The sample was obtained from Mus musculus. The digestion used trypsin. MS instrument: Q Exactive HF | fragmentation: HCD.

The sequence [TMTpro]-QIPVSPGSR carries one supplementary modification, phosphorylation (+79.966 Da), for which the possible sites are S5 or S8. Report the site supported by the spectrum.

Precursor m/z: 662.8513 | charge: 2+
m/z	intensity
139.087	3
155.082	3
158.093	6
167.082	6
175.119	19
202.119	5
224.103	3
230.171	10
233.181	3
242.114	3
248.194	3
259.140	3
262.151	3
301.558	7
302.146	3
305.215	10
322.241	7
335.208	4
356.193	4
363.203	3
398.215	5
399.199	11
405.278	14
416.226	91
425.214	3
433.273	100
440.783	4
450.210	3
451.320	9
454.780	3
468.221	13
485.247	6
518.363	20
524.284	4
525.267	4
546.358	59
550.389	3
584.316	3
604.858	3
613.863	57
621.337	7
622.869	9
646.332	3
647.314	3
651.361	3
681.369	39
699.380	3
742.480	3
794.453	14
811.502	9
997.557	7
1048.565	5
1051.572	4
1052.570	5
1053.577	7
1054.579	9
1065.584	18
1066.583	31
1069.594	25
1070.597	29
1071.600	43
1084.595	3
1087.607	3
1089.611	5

S5 carries the modification: [TMTpro]-QIPVS[Phospho]PGSR. S5, not S8, is consistent with y_2 at 262.151 and y_4 at 416.226.

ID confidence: 0.99
Annotation:
* 155.082 = int(PG)
* 158.093 = y_1-NH3
* 175.119 = y_1
* 224.103 = int(PGS-H2O)
* 242.114 = int(PGS)
* 262.151 = y_2
* 302.146 = y_3-NH3
* 305.215 = cleaved tag
* 398.215 = y_4-H2O
* 399.199 = y_4-NH3
* 405.278 = a_1
* 416.226 = y_4
* 433.273 = b_1
* 485.247 = y_5-H3PO4
* 518.363 = a_2
* 546.358 = b_2
* 584.316 = y_6-H3PO4
* 613.863 = parent-H3PO4^2+
* 681.369 = y_7-H3PO4
* 742.480 = b_4
* 794.453 = y_8-H3PO4
* 811.502 = b_5-H3PO4